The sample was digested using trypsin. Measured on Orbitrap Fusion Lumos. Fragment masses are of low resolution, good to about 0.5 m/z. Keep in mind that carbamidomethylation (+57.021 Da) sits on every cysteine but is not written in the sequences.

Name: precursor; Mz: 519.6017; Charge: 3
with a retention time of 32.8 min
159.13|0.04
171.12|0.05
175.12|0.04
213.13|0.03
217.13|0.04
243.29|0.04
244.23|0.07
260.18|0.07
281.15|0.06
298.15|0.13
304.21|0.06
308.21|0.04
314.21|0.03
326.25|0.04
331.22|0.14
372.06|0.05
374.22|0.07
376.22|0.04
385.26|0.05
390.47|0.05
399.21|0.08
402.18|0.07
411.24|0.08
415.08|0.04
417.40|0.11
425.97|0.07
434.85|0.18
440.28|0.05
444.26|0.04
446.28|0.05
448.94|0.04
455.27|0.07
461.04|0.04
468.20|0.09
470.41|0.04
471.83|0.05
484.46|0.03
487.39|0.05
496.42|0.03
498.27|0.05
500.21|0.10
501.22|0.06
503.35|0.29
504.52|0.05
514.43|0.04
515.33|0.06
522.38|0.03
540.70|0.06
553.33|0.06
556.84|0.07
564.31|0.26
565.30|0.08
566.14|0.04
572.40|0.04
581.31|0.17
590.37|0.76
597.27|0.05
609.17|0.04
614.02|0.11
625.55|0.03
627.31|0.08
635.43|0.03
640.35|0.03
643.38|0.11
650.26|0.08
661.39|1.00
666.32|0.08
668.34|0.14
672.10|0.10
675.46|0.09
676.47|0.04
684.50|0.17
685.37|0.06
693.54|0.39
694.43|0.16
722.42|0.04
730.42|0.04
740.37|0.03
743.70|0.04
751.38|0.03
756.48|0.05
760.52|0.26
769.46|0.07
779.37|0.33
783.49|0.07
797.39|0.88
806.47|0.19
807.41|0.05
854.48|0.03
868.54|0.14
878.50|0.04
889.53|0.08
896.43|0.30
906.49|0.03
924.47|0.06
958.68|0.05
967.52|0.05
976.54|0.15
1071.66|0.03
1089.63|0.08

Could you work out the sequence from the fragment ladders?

The precursor is at m/z 519.6017, its charge is 3+, and its neutral mass is 1555.783 Da.

y ions read from the C-terminal end; the starting point is water plus a proton (19.018):
y2 260.18: +241.16 = possibly K/Q + L/I (order not shown)
y3 446.28: +186.10 = W
y4 503.35: +57.07 = G
y5 590.37: +87.02 = S
y6 661.39: +71.02 = A
y7 760.52: +99.13 = V
y8 889.53: +129.01 = E
y9 976.54: +87.01 = S
y10 1089.63: +113.09 = L/I
Remaining mass between the last y ion and MH+: 467.16 = a gap that this step does not resolve

b ladder from the N-terminus, baseline proton = 1.007:
b2 171.12: +170.11 = possibly A + V, or G + L/I (order not shown)
b3 331.22: +160.10 = C(+57.02)
b4 468.20: +136.98 = H
b5 581.31: +113.11 = L/I
b6 668.34: +87.03 = S
b7 797.39: +129.05 = E
b8 896.43: +99.04 = V
b9 967.52: +71.09 = A

Combined: [170.11]CHLSEVASGW[241.16]. These steps give only the mass of each gap. Any L could be I.

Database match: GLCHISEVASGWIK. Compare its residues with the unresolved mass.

Gap 170.11 -> GL (170.106)
Gap 241.16 -> IK (241.179)
The whole peptide comes to 1555.782 Da, against 1555.783 measured.

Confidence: secure, 99%
Labelled peaks:
* 159.13 = imm W
* 171.12 = b2
* 260.18 = y2
* 331.22 = b3
* 399.21 = b7++
* 446.28 = y3
* 468.20 = b4
* 503.35 = y4
* 504.52 = y4 M+1
* 572.40 = y5-H2O
* 581.31 = b5
* 590.37 = y5
* 614.02 = y11++
* 643.38 = y6-H2O
* 650.26 = b6-H2O
* 661.39 = y6
* 668.34 = b6
* 693.54 = y12++
* 760.52 = y7
* 779.37 = b7-H2O
* 797.39 = b7
* 889.53 = y8
* 896.43 = b8
* 967.52 = b9
* 976.54 = y9
* 1089.63 = y10